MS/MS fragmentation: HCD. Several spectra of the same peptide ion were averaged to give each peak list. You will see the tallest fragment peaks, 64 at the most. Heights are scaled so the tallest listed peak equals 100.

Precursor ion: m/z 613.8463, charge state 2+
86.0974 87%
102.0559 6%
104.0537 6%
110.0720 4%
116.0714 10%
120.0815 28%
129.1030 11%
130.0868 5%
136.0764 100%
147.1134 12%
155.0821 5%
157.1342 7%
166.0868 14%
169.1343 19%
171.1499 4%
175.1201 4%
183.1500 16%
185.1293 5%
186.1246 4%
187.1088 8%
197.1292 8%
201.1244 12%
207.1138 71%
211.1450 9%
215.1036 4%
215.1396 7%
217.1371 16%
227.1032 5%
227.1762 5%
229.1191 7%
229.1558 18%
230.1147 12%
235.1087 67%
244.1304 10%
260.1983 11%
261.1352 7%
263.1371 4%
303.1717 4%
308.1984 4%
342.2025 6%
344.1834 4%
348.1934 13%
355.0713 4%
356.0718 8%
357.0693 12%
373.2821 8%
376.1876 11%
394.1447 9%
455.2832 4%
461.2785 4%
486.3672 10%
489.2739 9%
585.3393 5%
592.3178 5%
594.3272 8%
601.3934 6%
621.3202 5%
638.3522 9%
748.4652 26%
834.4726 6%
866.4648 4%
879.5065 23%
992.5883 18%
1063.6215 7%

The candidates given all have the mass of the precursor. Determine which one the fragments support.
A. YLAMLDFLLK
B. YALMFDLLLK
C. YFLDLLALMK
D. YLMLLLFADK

Choice B (YALMFDLLLK).

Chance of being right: 99%
What each peak is:
ion	m/z
imm Y	136.0764
imm L/I	86.0974
a2	207.1138
b2	235.1087
imm F	120.0815
y6	748.4652
y7	879.5065
y8	992.5883
b3	348.1934
DL-CO internal	201.1244
y1	147.1134
y2	260.1983
FDL internal	376.1876
y1-H2O	129.1030
y4	486.3672
MFD internal	394.1447
FDLL internal	489.2739
y3	373.2821
AL-CO internal	157.1342
y9	1063.6215
DL internal	229.1191
imm M	104.0537
y5	601.3934
DLL internal	342.2025
y1-NH3	130.0868
LL internal	227.1762
AL internal	185.1293
DLLL internal	455.2832